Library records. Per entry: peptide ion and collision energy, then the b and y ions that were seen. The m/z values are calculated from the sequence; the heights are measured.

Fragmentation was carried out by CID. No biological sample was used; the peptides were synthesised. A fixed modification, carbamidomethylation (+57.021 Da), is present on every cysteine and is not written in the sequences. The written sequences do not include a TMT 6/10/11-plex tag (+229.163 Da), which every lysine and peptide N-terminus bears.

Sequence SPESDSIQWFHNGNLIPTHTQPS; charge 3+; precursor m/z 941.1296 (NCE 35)
317.202 [10] = b1+,
543.298 [20] = b3+,
569.268 [20] = y5+,
630.330 [30] = b4+,
708.355 [10] = y13++,
745.357 [80] = b5+,
767.368 [270] = y7+,
772.373 [40] = b11++,
781.889 [20] = y14++,
829.394 [120] = b12++,
832.389 [40] = b6+,
857.905 [50] = b13++,
880.452 [40] = y8+,
914.926 [110] = b14++,
945.473 [20] = b7+,
971.468 [230] = b15++,
993.536 [10] = y9+,
1028.010 [1000] = b16++,
1039.016 [20] = y18++,
1073.531 [80] = b8+,
1076.537 [20] = b17++,
1127.061 [30] = b18++,
1164.601 [30] = y11+,
1195.590 [60] = b19++,
1246.114 [30] = b20++,
1253.093 [30] = y22++,
1259.611 [40] = b9+,
1278.644 [30] = y12+,
1310.143 [70] = b21++,
1406.679 [60] = b10+,
1415.703 [20] = y13+

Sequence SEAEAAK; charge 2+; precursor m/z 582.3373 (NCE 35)
317.202 [170] = b1+,
324.200 [20] = y4++,
359.718 [40] = y5++,
376.276 [650] = y1+,
446.245 [720] = b2+,
447.313 [540] = y2+,
517.282 [410] = b3+,
518.350 [1000] = y3+,
646.325 [770] = b4+,
647.393 [510] = y4+,
717.362 [510] = b5+,
718.430 [780] = y5+,
788.399 [500] = b6+,
847.472 [280] = y6+

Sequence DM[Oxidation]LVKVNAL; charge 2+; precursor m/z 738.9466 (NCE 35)
317.182 [60] = y3+,
345.197 [450] = b1+,
387.258 [10] = y5++,
416.250 [50] = y4+,
436.792 [40] = y6++,
492.233 [90] = b2+,
493.334 [180] = y7++,
531.325 [260] = b5++,
566.852 [120] = y8++,
580.859 [500] = b6++,
605.317 [550] = b3+,
637.881 [1000] = b7++,
673.399 [640] = b8++,
704.385 [200] = b4+,
773.508 [310] = y5+,
872.577 [190] = y6+,
985.661 [120] = y7+,
1061.643 [30] = b5+,
1132.696 [210] = y8+,
1160.711 [40] = b6+

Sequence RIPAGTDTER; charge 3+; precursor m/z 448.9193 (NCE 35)
175.119 [270] = y1+,
193.639 [60] = b1++,
250.181 [30] = b2++,
298.708 [20] = b3++,
304.162 [30] = y2+,
311.146 [40] = y5++,
334.226 [30] = b4++,
339.656 [10] = y6++,
362.737 [50] = b5++,
375.175 [70] = y7++,
386.271 [90] = b1+,
405.209 [550] = y3+,
413.261 [250] = b6++,
423.701 [190] = y8++,
470.774 [1000] = b7++,
480.243 [60] = y9++,
499.355 [150] = b2+,
520.236 [160] = y4+,
521.298 [240] = b8++,
585.819 [970] = b9++,
596.408 [90] = b3+,
621.284 [50] = y5+,
667.445 [10] = b4+,
678.305 [130] = y6+,
749.342 [30] = y7+,
846.395 [40] = y8+

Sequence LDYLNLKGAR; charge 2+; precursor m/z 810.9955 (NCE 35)
303.178 [20] = y3+,
343.254 [100] = b1+,
458.281 [570] = b2+,
500.827 [10] = y7++,
582.359 [1000] = y8++,
621.345 [90] = b3+,
639.872 [70] = y9++,
660.435 [150] = y4+,
688.421 [50] = b8++,
723.940 [130] = b9++,
734.429 [120] = b4+,
773.519 [80] = y5+,
848.472 [70] = b5+,
887.562 [120] = y6+,
961.556 [50] = b6+,
1000.646 [100] = y7+,
1163.710 [650] = y8+,
1278.737 [230] = y9+,
1318.813 [40] = b7+,
1375.835 [20] = b8+,
1446.872 [130] = b9+

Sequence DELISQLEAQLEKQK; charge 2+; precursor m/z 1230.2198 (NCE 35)
345.197 [60] = b1+,
376.276 [100] = y1+,
474.240 [510] = b2+,
504.334 [150] = y2+,
587.324 [710] = b3+,
651.911 [80] = y7++,
700.408 [730] = b4+,
716.432 [30] = y8++,
772.974 [80] = y9++,
787.440 [300] = b5+,
837.004 [60] = y10++,
861.592 [870] = y3+,
880.520 [210] = y11++,
915.498 [560] = b6+,
937.062 [130] = y12++,
978.556 [150] = b13++,
990.635 [480] = y4+,
993.604 [110] = y13++,
1028.583 [620] = b7+,
1042.586 [280] = b14++,
1058.125 [600] = y14++,
1103.719 [600] = y5+,
1157.625 [1000] = b8+,
1231.777 [20] = y6+,
1302.815 [990] = y7+,
1356.721 [490] = b10+,
1431.857 [660] = y8+,
1469.805 [180] = b11+,
1544.941 [450] = y9+,
1598.848 [290] = b12+,
1673.000 [150] = y10+,
1760.032 [690] = y11+,
1873.116 [170] = y12+,
1956.105 [120] = b13+,
1986.200 [80] = y13+

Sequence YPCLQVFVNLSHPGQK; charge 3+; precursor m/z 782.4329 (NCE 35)
329.708 [34] = y4++,
376.276 [227] = y1+,
393.234 [114] = b1+,
398.237 [57] = y5++,
441.753 [45] = y6++,
490.286 [23] = b2+,
498.295 [23] = y7++,
504.334 [80] = y2+,
555.317 [68] = y8++,
561.356 [136] = y3+,
604.851 [102] = y9++,
650.317 [91] = b3+,
658.409 [1000] = y4+,
678.385 [91] = y10++,
727.919 [125] = y11++,
763.401 [216] = b4+,
791.949 [68] = y12++,
795.467 [91] = y5+,
844.445 [91] = b12++,
848.491 [23] = y13++,
882.500 [125] = y6+,
891.460 [125] = b5+,
892.971 [102] = b13++,
921.482 [80] = b14++,
928.506 [68] = y14++,
977.033 [352] = y15++,
985.511 [148] = b15++,
990.528 [148] = b6+,
995.584 [23] = y7+,
1109.626 [68] = y8+,
1137.596 [102] = b7+,
1208.695 [45] = y9+,
1236.665 [80] = b8+,
1350.708 [68] = b9+,
1355.763 [23] = y10+,
1463.792 [57] = b10+,
1550.824 [80] = b11+

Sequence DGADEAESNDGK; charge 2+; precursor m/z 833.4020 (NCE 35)
345.197 [330] = b1+,
376.276 [110] = y1+,
402.219 [60] = b2+,
433.297 [1000] = y2+,
473.256 [100] = b3+,
475.243 [20] = y7++,
539.764 [20] = y8++,
548.324 [60] = y3+,
588.283 [730] = b4+,
632.796 [20] = y10++,
661.307 [20] = y11++,
662.367 [60] = y4+,
717.325 [250] = b5+,
749.399 [270] = y5+,
788.362 [180] = b6+,
878.442 [110] = y6+,
917.405 [160] = b7+,
949.479 [170] = y7+,
1004.437 [80] = b8+,
1078.521 [440] = y8+,
1118.480 [80] = b9+,
1193.548 [80] = y9+,
1233.507 [910] = b10+,
1264.585 [50] = y10+,
1290.528 [20] = b11+,
1321.607 [330] = y11+

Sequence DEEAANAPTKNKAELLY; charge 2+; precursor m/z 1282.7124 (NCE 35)
474.240 [60] = b2+,
603.282 [140] = b3+,
674.319 [120] = b4+,
745.357 [120] = b5+,
800.423 [10] = b11++,
817.998 [70] = y10++,
853.516 [50] = y11++,
859.399 [300] = b6+,
910.538 [50] = y12++,
930.437 [320] = b7+,
946.056 [40] = y13++,
965.587 [80] = y6+,
979.052 [210] = b12++,
981.575 [90] = y14++,
1014.570 [160] = b13++,
1027.489 [30] = b8+,
1046.096 [60] = y15++,
1079.630 [1000] = y7+,
1110.617 [340] = y16++,
1128.537 [40] = b9+,
1135.633 [490] = b15++,
1192.175 [480] = b16++,
1436.888 [50] = y8+,
1485.795 [50] = b10+,
1537.935 [20] = y9+,
1599.838 [50] = b11+,
1634.988 [350] = y10+,
1706.025 [130] = y11+,
1820.068 [70] = y12+,
1891.105 [50] = y13+,
1962.142 [40] = y14+

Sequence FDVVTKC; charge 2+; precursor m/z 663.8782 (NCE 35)
377.239 [140] = b1+,
492.266 [1000] = b2+,
536.306 [160] = y2+,
574.858 [930] = b6++,
591.334 [320] = b3+,
637.354 [340] = y3+,
690.402 [220] = b4+,
736.422 [320] = y4+,
791.450 [80] = b5+,
835.491 [850] = y5+,
950.518 [330] = y6+

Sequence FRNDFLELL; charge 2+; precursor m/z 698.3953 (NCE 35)
245.186 [10] = y2+,
381.708 [270] = b4++,
455.243 [60] = b5++,
511.785 [130] = b6++,
533.340 [10] = b2+,
576.306 [1000] = b7++,
632.848 [600] = b8++,
634.381 [20] = y5+,
762.410 [130] = b4+,
909.478 [30] = b5+,
1022.562 [60] = b6+,
1151.605 [140] = b7+,
1264.689 [10] = b8+

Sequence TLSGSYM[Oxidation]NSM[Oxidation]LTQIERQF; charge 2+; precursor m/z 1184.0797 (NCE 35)
450.246 [500] = y3+,
921.479 [500] = y7+,
1037.511 [500] = b16++,
1101.540 [1000] = b17++,
1268.630 [500] = y10+